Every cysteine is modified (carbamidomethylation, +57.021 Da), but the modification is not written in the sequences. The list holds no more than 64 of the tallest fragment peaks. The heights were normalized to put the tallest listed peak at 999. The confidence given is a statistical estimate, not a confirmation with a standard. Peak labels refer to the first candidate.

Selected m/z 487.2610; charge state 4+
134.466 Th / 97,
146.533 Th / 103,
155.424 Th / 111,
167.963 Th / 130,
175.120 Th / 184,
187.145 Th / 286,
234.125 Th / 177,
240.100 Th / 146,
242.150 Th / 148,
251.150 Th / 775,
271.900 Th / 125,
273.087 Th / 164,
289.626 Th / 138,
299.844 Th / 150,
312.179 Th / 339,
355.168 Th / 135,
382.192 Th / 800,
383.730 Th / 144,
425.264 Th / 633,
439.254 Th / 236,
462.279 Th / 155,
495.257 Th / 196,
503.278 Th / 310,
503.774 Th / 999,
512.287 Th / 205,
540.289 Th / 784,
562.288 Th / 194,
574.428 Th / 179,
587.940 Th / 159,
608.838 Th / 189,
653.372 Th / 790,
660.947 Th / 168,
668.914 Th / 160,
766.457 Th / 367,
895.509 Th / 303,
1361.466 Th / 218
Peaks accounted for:
m/z 175.120: y1
m/z 312.179: y2
m/z 425.264: y3
m/z 540.289: y4
m/z 653.372: y5
m/z 766.457: y6
m/z 383.730: y6^2+
m/z 895.509: y7
m/z 512.287: y8^2+
m/z 251.150: b2
m/z 382.192: b3
m/z 355.168: b6^2+
m/z 439.254: y7-H2O^2+
m/z 503.278: y8-H2O^2+
m/z 503.774: y8-NH3^2+
m/z 562.288: b5-H2O
m/z 242.150: LQ internal
Possible sequences:
1. IHMPTETLQELLDLHR, 99%
Mods: none
Explained intensity: 71%
Bonds covered: 11 of 15
Observed mass: 1945.015 Da

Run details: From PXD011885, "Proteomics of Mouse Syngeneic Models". Taxon: Mus musculus. Digestion of the proteins employed trypsin. Acquired on Q Exactive with HCD.